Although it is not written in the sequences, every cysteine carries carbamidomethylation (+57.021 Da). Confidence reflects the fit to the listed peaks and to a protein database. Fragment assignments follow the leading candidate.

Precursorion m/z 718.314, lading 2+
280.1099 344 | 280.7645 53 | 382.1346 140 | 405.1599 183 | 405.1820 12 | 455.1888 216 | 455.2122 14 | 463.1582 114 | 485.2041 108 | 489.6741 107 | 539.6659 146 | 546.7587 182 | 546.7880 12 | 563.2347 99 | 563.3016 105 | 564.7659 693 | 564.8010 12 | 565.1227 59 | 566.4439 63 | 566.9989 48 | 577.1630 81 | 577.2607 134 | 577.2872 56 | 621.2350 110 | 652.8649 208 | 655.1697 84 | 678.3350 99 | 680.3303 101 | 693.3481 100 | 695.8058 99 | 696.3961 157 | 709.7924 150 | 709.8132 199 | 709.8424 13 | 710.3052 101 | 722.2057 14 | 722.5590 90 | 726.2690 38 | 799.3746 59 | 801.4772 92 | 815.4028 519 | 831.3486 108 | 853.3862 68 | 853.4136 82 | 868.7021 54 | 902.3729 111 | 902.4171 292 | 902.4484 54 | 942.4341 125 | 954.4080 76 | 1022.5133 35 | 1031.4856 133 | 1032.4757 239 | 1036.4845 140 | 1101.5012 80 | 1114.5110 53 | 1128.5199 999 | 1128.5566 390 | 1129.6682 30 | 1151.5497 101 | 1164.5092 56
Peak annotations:
m/z 577.2872: y5+
m/z 678.3350: y6+ +T
m/z 815.4028: y7+ +H
m/z 902.4171: y8+ +S
m/z 1031.4856: y9+ +E
m/z 1128.5199: y10+ +P
m/z 564.7659: y10++
m/z 405.1599: b3+ +CFP
m/z 621.2350: b5+ +ES
m/z 280.1099: a2+
m/z 709.8132: parent-NH3++
m/z 455.1888: int. ESHT
Best hit: CFPESHTTEATR [near certain]
Share of listed intensity explained: 46%
Cleavages seen: 6 of 11
Source protein: Bleomycin hydrolase (Blmh, Q8R016)
Residues whose order the peaks leave open: C1-F2, T8-R12

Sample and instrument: Organism(s): Mus musculus. Conditions of this sample: material: sperm; genotype: wild type; extract: urea lysate, trypsin digest. The protein sample was treated with trypsin for digestion. MS used: timsTOF Pro.